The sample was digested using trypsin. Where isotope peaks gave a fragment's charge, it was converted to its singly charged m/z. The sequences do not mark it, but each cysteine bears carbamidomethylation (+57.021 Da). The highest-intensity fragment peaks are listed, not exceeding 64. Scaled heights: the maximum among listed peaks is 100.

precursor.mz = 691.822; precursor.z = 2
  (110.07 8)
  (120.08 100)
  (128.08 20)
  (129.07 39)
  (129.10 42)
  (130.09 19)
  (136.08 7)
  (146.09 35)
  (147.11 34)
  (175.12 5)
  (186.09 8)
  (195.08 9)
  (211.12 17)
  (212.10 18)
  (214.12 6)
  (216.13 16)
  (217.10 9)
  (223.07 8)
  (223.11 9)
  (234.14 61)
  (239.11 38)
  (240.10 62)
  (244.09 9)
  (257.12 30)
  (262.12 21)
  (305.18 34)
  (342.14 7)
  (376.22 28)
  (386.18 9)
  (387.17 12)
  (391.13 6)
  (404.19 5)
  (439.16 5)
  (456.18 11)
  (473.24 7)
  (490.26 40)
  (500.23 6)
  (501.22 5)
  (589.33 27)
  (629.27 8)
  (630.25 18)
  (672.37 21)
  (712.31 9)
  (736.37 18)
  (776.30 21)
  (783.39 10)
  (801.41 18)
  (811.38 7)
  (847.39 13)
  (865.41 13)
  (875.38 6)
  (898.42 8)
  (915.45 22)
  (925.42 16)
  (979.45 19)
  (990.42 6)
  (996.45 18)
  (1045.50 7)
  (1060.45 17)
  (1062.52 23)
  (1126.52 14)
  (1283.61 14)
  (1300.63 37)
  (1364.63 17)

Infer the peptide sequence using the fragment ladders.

The precursor at m/z 691.822, charge 2+, has a neutral mass of 1381.629 Da.

With water plus a proton (19.018) as the starting point, the y ladder from the C-terminus reads:
y1 147.11: +128.09 = K
y2 234.14: +87.03 = S
y3 305.18: +71.04 = A
y4 376.22: +71.04 = A
y5 490.26: +114.04 = N
y6 589.33: +99.07 = V
y7 736.37: +147.04 = M(+15.99)
y8 865.41: +129.04 = E
y9 979.45: +114.04 = N
y10 1126.52: +147.07 = F
Delta (MH+ - last y): 256.12 = possibly Q + Q

Reading from the N-terminal end, the b series starts at a proton (1.007):
b2 257.12: +256.11 = possibly Q + Q
b3 404.19: +147.07 = F

From these steps alone: {256.11}FNEM(ox)VNAASK.

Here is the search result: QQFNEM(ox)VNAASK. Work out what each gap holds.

Gap 256.11 -> QQ (256.117)
The whole peptide comes to 1381.630 Da, against 1381.629 measured.

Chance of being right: 99%
Peak identities: 120.08 imm. F, 129.10 y1-H2O, 130.09 y1-NH3, 147.11 y1, 186.09 int(NA), 214.12 int(VN), 216.13 y2-H2O, 234.14 y2, 239.11 b2-H2O, 240.10 b2-NH3, 244.09 int(NE), 257.12 b2, 262.12 int(FN), 305.18 y3, 376.22 y4, 386.18 b3-H2O, 387.17 b3-NH3, 391.13 int(NEM(ox)), 404.19 b3, 473.24 y5-NH3, 490.26 y5, 500.23 b4-H2O, 589.33 y6, 629.27 b5-H2O, 630.25 b5-NH3, 672.37 y7-CH4SO, 736.37 y7, 776.30 b6-H2O, 801.41 y8-CH4SO, 847.39 y8-H2O, 865.41 y8, 875.38 b7-H2O, 915.45 y9-CH4SO, 979.45 y9, 1060.45 b9-H2O, 1062.52 y10-CH4SO, 1126.52 y10